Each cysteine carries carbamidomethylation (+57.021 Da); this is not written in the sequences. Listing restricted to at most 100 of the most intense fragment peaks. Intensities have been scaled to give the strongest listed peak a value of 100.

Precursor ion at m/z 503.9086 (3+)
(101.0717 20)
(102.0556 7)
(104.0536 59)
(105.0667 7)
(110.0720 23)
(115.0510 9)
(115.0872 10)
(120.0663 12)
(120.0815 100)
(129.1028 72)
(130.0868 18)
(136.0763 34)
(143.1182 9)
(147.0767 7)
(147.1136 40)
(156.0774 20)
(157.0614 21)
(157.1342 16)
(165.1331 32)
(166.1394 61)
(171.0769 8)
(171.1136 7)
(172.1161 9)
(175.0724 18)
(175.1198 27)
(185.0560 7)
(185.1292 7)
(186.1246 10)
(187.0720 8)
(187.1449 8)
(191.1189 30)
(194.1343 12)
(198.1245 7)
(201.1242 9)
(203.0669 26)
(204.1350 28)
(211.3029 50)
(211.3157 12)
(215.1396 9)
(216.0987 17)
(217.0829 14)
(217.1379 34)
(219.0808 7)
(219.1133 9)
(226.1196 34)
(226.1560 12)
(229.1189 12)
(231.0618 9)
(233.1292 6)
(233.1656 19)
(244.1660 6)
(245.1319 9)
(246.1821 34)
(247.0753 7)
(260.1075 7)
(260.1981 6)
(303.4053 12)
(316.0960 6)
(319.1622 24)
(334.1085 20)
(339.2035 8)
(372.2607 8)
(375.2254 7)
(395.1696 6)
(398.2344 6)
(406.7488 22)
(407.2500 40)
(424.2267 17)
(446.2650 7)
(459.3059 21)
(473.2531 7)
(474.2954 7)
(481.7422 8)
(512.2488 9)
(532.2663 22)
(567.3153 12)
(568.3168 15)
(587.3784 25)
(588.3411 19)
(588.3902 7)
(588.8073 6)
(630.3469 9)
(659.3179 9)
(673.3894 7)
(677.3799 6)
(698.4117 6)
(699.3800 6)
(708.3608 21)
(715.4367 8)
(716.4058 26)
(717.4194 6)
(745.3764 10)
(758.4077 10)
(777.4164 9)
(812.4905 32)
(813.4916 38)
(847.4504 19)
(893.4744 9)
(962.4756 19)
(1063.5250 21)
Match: SDMITDMQEGVKR
Probability correct: 0.99
Lower-ranked matches: n/a
Modified residues: none; Bonds covered: 8 of 12; From protein: IP11341p (Dmel\CG5611, Q9VB17); Precursor neutral mass: 1508.704 Da; Peptide ends: one end was not made by the enzyme; Stretches of unproven order: S1-D2, Q8-E9, G10-K12
Peak identities:
y1	175.1198
y4	459.3059
y6	716.4058
y7	847.4504
y7 2+	424.2267
y8	962.4756
y8 2+	481.7422
y9	1063.5250
y9 2+	532.2663
y10 2+	588.8073
b2	203.0669
b3	334.1085
y6-NH3	699.3800
b2-H2O	185.0560
b3-H2O	316.0960
a2	175.0724
imm(Q)	101.0717
imm(E)	102.0556
imm(M)	104.0536

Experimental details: Species: Drosophila melanogaster. The enzyme used for digestion was trypsin. The technique used to fragment the peptides was HCD.